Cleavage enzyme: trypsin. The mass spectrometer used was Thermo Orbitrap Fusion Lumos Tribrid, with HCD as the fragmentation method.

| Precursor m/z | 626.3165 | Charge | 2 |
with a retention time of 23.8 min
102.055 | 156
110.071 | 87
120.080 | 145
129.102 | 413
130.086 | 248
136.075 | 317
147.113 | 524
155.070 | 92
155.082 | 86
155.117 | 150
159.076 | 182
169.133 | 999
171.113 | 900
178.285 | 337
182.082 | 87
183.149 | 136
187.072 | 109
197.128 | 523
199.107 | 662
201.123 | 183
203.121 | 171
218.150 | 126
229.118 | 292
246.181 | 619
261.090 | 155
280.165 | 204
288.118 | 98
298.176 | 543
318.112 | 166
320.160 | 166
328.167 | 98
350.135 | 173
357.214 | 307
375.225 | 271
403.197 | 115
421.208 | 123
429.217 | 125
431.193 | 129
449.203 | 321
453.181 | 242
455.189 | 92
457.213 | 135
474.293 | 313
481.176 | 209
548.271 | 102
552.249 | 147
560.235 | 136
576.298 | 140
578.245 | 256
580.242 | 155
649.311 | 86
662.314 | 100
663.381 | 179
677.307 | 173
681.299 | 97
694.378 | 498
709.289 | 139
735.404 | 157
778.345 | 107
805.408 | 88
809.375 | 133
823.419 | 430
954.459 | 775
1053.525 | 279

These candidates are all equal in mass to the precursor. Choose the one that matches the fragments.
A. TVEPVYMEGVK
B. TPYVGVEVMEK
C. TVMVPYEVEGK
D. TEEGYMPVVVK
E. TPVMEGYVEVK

Best fit: E
Matched b and y ions per candidate: 3 for A, 3 for B, 2 for C, 2 for D and 12 for E.

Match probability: 99%
Peak labels: 147.113 [y1] | 246.181 [y2] | 375.225 [y3] | 474.293 [y4] | 694.378 [y6] | 823.419 [y7] | 954.459 [y8] | 1053.525 [y9] | 199.107 [b2] | 298.176 [b3] | 429.217 [b4] | 778.345 [b7] | 129.102 [y1-H2O] | 130.086 [y1-NH3] | 357.214 [y3-H2O] | 805.408 [y7-H2O] | 280.165 [b3-H2O] | 171.113 [a2] | 159.076 [int EG-CO] | 169.133 [int PV-CO] | 187.072 [int EG] | 197.128 [int PV] | 201.123 [int VE-CO] | 229.118 [int VE] | 261.090 [int ME] | 318.112 [int MEG] | 320.160 [int GYV] | 328.167 [int PVM] | 350.135 [int EGY] | 449.203 [int EGYV] | 457.213 [int PVME] | 481.176 [int MEGY] | 102.055 [immonium E] | 136.075 [immonium Y]